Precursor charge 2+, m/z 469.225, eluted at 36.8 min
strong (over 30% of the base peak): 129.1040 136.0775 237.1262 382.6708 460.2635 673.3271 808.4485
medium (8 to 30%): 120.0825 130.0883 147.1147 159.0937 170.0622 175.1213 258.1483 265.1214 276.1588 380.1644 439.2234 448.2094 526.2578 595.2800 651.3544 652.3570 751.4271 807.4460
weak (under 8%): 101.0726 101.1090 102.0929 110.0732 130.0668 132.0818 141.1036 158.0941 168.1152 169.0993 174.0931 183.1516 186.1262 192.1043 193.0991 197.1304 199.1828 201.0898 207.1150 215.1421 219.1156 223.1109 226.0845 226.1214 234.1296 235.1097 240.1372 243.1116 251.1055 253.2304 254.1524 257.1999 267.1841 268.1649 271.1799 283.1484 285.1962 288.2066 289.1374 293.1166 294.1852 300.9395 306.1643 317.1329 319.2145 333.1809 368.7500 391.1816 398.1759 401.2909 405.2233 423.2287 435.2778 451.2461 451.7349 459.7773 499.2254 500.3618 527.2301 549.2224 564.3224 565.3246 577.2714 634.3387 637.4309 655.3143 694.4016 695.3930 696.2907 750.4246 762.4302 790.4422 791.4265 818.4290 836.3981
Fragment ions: {"y1 +K": 147.1147, "y2 +E": 276.1588, "y3 +Y": 439.2234, "y4 +S": 526.2578, "y5 +F": 673.3271, "y6 +Y": 836.3981, "b2 +TY": 265.1214, "b4 +FS": 499.2254, "y1-18": 129.1040, "y1-17": 130.0883, "y2-18": 258.1483, "y5-18": 655.3143, "a2": 237.1262, "int(YFS-18)": 380.1644, "int(YFS)": 398.1759, "K immonium": 101.1090, "F immonium": 120.0825, "Y immonium": 136.0775}
Plausible peptides:
1) TYFSYEK (99%)
Mods: none
Intensity explained: 37%
Cleavages seen: 6 of 6
Residues the ladder does not order: none

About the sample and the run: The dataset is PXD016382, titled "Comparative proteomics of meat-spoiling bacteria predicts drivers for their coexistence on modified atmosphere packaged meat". Sample conditions: material: bacterial cells; medium: meat simulation medium; time: exponential growth phase. Cleavage enzyme: trypsin. Acquired on Q Exactive HF-X with HCD.